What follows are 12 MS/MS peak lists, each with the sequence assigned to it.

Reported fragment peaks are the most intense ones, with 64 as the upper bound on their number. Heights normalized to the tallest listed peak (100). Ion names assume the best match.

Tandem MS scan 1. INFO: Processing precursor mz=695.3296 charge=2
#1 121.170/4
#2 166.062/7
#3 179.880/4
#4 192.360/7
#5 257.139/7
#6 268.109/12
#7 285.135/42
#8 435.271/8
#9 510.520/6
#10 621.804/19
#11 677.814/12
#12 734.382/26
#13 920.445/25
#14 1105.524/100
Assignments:
- y3, 435.271
- y6, 734.382
- y8, 920.445
- y10, 1105.524
- b2, 285.135
- a2, 257.139
Match: FHGQGEPSDFIR, good, 90%
Cleavages seen: 4 of 11

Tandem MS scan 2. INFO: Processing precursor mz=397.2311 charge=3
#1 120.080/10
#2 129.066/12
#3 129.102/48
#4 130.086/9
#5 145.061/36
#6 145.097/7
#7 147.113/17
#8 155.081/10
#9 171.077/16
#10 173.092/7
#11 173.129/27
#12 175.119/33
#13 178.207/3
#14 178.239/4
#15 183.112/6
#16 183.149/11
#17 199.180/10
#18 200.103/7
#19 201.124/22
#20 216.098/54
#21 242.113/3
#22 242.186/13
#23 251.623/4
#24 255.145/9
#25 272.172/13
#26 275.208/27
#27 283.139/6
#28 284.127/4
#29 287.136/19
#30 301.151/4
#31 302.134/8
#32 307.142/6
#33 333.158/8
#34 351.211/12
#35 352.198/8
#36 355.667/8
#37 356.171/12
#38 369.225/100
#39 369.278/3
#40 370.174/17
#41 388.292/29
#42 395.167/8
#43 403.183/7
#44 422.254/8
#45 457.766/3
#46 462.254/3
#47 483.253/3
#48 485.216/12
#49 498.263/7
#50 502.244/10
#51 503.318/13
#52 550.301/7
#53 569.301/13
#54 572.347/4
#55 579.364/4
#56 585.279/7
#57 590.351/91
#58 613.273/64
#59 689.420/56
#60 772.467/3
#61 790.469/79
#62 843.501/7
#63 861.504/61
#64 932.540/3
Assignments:
- y1, 147.113
- y2, 275.208
- y3, 388.292
- y4, 503.318
- y5, 590.351
- y6, 689.420
- y7, 790.469
- y8, 861.504
- y9, 932.540
- b2, 201.124
- y1-H2O, 129.102
- y1-NH3, 130.086
- y8-H2O, 843.501
- y8-H2O++, 422.254
- y9-H2O++, 457.766
- b2-H2O, 183.112
- b6-H2O, 483.253
- a2, 173.129
- GA internal, 129.066
- SG internal, 145.061
- AT-CO internal, 145.097
- AT-H2O internal, 155.081
- AT internal, 173.092
- GAA internal, 200.103
- SGA internal, 216.098
- LK internal, 242.186
- VSD-H2O internal, 284.127
- SGAA internal, 287.136
- GAAT internal, 301.151
- VSD internal, 302.134
- TVSD internal, 403.183
Match: ISGAATVSDLKK, firm, 99%
Cleavages seen: 10 of 11 | Protein: FAS-associated factor 1 isoform X1 (LOC113502954, A0A7E5WIJ1)

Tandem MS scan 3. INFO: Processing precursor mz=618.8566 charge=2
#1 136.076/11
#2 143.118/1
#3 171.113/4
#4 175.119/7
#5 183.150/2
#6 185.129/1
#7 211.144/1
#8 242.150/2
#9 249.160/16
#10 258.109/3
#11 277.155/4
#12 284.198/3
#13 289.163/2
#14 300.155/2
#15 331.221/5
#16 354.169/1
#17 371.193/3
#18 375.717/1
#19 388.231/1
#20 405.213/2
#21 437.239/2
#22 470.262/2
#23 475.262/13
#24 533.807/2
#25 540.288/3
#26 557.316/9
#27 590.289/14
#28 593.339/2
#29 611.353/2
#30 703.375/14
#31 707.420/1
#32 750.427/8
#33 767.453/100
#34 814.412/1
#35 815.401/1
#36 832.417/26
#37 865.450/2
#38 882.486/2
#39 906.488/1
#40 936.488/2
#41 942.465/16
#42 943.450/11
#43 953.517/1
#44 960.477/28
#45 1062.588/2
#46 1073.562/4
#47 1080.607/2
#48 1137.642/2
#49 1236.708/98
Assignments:
- y1, 175.119
- y2, 331.221
- y4, 557.316
- y6, 767.453
- y7, 882.486
- y8, 953.517
- y9++, 533.807
- y10, 1137.642
- b2, 171.113
- b3, 284.198
- b5, 470.262
- b9, 906.488
- b10, 1062.588
- y4-NH3, 540.288
- y6-NH3, 750.427
- y6-NH3++, 375.717
- y7-NH3, 865.450
- y8-NH3, 936.488
- a2, 143.118
- parent, 1236.708
- LAD internal, 300.155
- ALAD internal, 371.193
- PLPE internal, 437.239
- PLPER internal, 593.339
Match: VALADPLPERR, firm, 99%
Cleavages seen: 8 of 10

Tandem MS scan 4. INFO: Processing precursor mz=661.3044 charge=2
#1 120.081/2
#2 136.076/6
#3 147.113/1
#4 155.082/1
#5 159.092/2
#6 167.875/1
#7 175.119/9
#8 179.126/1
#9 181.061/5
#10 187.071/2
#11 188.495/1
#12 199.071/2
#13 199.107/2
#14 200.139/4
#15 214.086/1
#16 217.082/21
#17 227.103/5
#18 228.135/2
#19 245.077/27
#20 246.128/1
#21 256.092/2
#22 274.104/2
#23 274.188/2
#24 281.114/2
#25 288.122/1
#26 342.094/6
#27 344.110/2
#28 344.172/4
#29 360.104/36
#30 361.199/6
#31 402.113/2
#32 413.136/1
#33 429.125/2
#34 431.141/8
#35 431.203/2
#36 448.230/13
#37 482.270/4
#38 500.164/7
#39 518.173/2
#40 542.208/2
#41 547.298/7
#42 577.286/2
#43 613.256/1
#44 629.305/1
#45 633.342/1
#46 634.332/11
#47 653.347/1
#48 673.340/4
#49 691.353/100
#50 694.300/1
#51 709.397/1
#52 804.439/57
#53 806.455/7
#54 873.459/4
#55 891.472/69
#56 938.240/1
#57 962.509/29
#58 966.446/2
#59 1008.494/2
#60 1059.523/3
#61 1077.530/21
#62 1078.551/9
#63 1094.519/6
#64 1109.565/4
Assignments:
- y1, 175.119
- y2, 361.199
- y3, 448.230
- y4, 547.298
- y5, 634.332
- y6, 691.353
- y7, 804.439
- y8, 891.472
- y9, 962.509
- y10, 1077.530
- b2, 245.077
- b3, 360.104
- b4, 431.141
- b5, 518.173
- y2-NH3, 344.172
- y3-NH3, 431.203
- y6-H2O, 673.340
- y8-H2O, 873.459
- y10-H2O, 1059.523
- b3-H2O, 342.094
- b4-H2O, 413.136
- b5-H2O, 500.164
- a2, 217.082
- DA internal, 187.071
- DAS-H2O internal, 256.092
- DAS internal, 274.104
- imm(W), 159.092
Match: DEDASLGSVSWR, firm, 99%
Cleavages seen: 10 of 11 | Protein: Peptide-N(4)-(N-acetyl-beta-glucosaminyl)asparagine amidase (LOC113502704, A0A7E5WHF5)

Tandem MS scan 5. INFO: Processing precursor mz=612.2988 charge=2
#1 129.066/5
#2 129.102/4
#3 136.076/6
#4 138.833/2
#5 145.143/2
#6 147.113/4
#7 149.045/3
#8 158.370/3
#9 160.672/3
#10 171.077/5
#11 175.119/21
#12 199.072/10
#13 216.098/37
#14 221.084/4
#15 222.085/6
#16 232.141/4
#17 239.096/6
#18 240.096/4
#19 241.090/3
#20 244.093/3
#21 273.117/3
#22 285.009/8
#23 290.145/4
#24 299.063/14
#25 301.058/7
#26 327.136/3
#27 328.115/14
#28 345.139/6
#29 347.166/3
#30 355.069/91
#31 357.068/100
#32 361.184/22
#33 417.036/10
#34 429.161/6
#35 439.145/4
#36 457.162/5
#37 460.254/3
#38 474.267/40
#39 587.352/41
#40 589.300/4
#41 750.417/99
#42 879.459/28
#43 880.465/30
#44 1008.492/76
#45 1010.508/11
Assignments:
- y1, 175.119
- y2, 290.145
- y3, 361.184
- y4, 474.267
- y5, 587.352
- y6, 750.417
- y7, 879.459
- y8, 1008.492
- b2, 216.098
- b3, 345.139
- y2-NH3, 273.117
- b2-NH3, 199.072
- b3-NH3, 328.115
- b4-NH3, 457.162
- NE internal, 244.093
- imm(Y), 136.076
- y7 13C, 880.465
Match: TNEEYLLADR, firm, 99%
Cleavages seen: 8 of 9

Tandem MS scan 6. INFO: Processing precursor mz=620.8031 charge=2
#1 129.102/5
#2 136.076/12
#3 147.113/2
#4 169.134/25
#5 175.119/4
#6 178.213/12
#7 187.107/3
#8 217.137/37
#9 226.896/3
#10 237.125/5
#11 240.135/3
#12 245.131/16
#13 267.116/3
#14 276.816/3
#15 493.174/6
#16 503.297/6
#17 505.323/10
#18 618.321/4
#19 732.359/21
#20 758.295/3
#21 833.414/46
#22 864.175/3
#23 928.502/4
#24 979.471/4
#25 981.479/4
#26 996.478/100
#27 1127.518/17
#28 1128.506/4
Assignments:
- y1, 175.119
- y4, 503.297
- y5, 618.321
- y6, 732.359
- y7, 833.414
- y8, 996.478
- y9, 1127.518
- b2, 245.131
- a2, 217.137
- imm(Y), 136.076
Match: IMYTNDQSIR, firm, 99%
Cleavages seen: 7 of 9 | Protein: ATP-binding cassette sub-family D member 2 (LOC113496239, A0A7E5VS81)

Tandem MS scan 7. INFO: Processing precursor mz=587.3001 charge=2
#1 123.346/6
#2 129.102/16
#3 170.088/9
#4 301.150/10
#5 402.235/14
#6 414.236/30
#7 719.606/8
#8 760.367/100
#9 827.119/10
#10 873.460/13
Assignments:
- y4, 402.235
- y7, 760.367
- y8, 873.460
- b3, 301.150
- b4, 414.236
- y1-H2O, 129.102
Match: DGKLPTC(+57.02)PASK, good, 90%
Cleavages seen: 3 of 10

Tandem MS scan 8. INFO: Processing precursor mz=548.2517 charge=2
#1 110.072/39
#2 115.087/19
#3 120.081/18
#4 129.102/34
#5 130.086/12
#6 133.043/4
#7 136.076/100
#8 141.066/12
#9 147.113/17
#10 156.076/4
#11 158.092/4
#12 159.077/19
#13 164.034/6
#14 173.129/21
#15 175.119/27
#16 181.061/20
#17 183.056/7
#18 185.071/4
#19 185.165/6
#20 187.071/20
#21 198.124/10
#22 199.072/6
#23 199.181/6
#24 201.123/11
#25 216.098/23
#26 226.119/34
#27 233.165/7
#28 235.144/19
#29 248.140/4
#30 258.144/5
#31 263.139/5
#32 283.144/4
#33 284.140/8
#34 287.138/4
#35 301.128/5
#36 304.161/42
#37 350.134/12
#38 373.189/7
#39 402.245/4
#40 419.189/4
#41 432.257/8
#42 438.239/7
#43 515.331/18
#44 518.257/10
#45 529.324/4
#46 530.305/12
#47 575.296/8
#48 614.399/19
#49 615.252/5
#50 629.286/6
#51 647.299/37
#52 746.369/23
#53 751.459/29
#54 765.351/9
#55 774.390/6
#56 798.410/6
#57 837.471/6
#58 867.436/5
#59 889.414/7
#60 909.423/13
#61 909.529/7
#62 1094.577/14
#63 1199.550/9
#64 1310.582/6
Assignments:
- y1, 175.119
- y2, 304.161
- y3, 419.189
- y4, 518.257
- y5, 647.299
- y6, 746.369
- b2, 187.071
- b3, 350.134
- y1-NH3, 158.092
- y2-NH3, 287.138
- y5-H2O, 629.286
- a2, 159.077
- imm(Y), 136.076
Match: GEYVEVDER, firm, 99%
Cleavages seen: 7 of 8 | Protein: RNA helicase (LOC118273201, A0A2H1WMD2)

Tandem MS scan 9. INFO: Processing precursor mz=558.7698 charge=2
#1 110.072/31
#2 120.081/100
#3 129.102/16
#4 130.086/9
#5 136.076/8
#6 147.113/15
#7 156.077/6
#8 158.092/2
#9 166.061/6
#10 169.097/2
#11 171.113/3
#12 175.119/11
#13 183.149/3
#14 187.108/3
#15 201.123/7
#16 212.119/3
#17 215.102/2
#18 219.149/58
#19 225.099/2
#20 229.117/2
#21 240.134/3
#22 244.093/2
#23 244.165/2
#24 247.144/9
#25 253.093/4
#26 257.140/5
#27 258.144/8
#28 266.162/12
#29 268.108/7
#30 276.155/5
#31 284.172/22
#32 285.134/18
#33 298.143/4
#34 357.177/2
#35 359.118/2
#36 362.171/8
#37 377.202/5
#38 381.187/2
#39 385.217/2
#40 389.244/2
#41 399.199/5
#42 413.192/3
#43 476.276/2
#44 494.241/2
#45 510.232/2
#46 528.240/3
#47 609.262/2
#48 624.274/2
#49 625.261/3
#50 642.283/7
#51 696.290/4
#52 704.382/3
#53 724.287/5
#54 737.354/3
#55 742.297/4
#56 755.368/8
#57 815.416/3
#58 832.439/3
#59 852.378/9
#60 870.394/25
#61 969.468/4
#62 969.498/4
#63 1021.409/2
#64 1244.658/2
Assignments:
- y1, 147.113
- y2, 284.172
- y3, 399.199
- y4, 528.240
- y5, 642.283
- y6, 755.368
- y7, 870.394
- y8, 969.468
- b2, 247.144
- b3, 362.171
- y1-H2O, 129.102
- y1-NH3, 130.086
- y2-H2O, 266.162
- y3-H2O, 381.187
- y4-H2O, 510.232
- y5-H2O, 624.274
- y5-NH3, 625.261
- y6-H2O, 737.354
- y7-H2O, 852.378
- a2, 219.149
- VD-CO internal, 187.108
- DL-CO internal, 201.123
- VD internal, 215.102
- DH-CO internal, 225.099
- DL internal, 229.117
- NE internal, 244.093
- DH internal, 253.093
- LNE internal, 357.177
- NED internal, 359.118
- imm(H), 110.072
- imm(F), 120.081
Match: FVDLNEDHK, firm, 99%
Cleavages seen: 8 of 8

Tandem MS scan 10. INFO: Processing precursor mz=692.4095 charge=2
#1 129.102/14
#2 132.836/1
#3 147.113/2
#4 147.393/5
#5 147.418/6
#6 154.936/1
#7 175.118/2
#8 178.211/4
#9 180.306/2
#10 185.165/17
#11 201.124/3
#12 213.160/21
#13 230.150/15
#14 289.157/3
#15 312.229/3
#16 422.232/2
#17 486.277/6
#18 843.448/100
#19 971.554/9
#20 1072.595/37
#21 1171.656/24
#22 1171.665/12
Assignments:
- y1, 175.118
- y7, 843.448
- y7++, 422.232
- y8, 971.554
- y8++, 486.277
- y9, 1072.595
- y10, 1171.656
- b2, 213.160
- b3, 312.229
- a2, 185.165
- VT internal, 201.124
- TK internal, 230.150
Match: VIVTKPVQGTWR, good, 90%
Cleavages seen: 5 of 11

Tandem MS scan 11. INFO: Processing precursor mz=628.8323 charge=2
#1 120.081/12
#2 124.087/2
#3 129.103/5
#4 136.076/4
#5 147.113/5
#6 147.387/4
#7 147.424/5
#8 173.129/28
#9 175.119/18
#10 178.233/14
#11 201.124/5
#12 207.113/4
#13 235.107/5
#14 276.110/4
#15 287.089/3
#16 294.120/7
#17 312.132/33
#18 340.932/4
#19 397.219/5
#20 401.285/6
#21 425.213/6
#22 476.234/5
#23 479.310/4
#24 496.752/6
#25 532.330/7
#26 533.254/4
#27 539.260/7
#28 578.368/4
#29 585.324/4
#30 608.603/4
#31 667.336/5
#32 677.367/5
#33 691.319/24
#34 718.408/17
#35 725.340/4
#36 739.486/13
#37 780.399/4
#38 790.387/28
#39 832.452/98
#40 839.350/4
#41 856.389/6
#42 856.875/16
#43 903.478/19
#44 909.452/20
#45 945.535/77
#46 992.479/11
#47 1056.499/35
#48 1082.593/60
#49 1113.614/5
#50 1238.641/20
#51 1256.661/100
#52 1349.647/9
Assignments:
- y1, 175.119
- y3, 401.285
- y4, 532.330
- y5, 718.408
- y6, 832.452
- y7, 945.535
- y8, 1082.593
- y9++, 585.324
- b3, 312.132
- b4, 425.213
- b5, 539.260
- b6, 725.340
- b7, 856.389
- b3-H2O, 294.120
- b7-NH3, 839.350
- b8-H2O++, 476.234
- b9-NH3++, 533.254
- a4, 397.219
- parent, 1256.661
Match: SSHLNWMIIR, firm, 99%
Cleavages seen: 8 of 9

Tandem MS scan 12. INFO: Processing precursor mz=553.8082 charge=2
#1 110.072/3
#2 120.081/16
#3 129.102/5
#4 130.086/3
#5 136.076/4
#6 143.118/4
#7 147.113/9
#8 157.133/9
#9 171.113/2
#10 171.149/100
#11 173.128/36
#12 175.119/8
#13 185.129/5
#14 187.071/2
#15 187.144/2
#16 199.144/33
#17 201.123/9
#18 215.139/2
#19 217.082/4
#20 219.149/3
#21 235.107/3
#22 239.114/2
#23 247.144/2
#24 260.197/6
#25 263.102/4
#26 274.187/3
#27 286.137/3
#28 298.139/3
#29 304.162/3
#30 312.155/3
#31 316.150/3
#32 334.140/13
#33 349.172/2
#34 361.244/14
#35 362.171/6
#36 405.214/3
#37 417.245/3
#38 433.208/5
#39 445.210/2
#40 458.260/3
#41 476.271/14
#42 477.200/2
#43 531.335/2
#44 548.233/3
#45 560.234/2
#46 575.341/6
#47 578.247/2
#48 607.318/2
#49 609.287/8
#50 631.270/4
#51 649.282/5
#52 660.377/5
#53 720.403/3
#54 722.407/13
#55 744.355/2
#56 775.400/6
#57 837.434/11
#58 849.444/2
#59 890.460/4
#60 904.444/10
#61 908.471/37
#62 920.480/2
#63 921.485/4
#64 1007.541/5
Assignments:
- y1, 147.113
- y2, 260.197
- y3, 361.244
- y4, 476.271
- y5, 575.341
- y6, 722.407
- y7, 837.434
- y8, 908.471
- y9, 1007.541
- b2, 199.144
- y1-H2O, 129.102
- y1-NH3, 130.086
- y4-H2O, 458.260
- y8-H2O, 890.460
- a2, 171.149
- VA-CO internal, 143.118
- VA internal, 171.113
- AD internal, 187.071
- TL-CO internal, 187.144
- TL internal, 215.139
- DT internal, 217.082
- FV-CO internal, 219.149
- DF-CO internal, 235.107
- FV internal, 247.144
- DF internal, 263.102
- VDT-H2O internal, 298.139
- VDT internal, 316.150
- ADF internal, 334.140
- DFV internal, 362.171
- VADF internal, 433.208
- DFVD internal, 477.200
- imm(F), 120.081
Match: VVADFVDTLK, firm, 99%
Cleavages seen: 9 of 9

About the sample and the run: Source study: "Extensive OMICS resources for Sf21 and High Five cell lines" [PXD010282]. The study's record names Spodoptera frugiperda and Trichoplusia ni. The sample was digested using trypsin. Fragment peaks have been charge-reduced to 1+ wherever their charge could be determined.